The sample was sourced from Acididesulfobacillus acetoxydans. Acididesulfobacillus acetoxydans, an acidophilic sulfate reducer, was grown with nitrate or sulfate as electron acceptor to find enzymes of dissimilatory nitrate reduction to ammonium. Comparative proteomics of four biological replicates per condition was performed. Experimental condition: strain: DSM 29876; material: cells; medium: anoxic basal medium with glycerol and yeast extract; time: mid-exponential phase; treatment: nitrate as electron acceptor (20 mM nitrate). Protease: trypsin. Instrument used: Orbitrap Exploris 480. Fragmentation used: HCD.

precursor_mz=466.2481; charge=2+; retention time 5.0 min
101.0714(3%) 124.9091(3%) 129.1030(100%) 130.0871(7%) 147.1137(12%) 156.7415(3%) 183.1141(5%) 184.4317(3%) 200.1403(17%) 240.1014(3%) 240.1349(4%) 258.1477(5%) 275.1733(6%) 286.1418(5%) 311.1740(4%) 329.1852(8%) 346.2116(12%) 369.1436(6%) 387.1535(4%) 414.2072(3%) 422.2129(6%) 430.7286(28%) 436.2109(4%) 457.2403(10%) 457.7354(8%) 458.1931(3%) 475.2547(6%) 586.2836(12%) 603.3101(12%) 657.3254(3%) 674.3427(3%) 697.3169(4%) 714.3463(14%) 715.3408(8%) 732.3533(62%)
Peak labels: y1 +K 147.1137, y2 +Q 275.1733, y3 +A 346.2116, y4 +E 475.2547, y5 +Q 603.3101, y6 +E 732.3533, y7++ +K 430.7286, b2 +AK 200.1403, b3 +E 329.1852, b4 +Q 457.2403, b5 +E 586.2836, b6 +A 657.3254, y1-H2O 129.1030, y1-NH3 130.0871, y2-NH3 258.1477, y6-H2O 714.3463, y6-NH3 715.3408, y7-NH3++ 422.2129, b2-NH3 183.1141, b3-H2O 311.1740, prec-NH3++ 457.7354, int(EQE-H2O) 369.1436, int(EQE) 387.1535, int(EQEA) 458.1931, imm. Q 101.0714
Candidates:
#1 AKEQEAQK [firm, 99%]
Modified residues: none
Molecular formula: C38H66N12O15
Monoisotopic mass: 930.4771 Da
Precursor mass error: +4.9 ppm
Explained intensity: 91%
Cleavages seen: 7 of 7
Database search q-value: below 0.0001
Protein's organism: Acididesulfobacillus acetoxydans
Order not fixed by the main ion series: none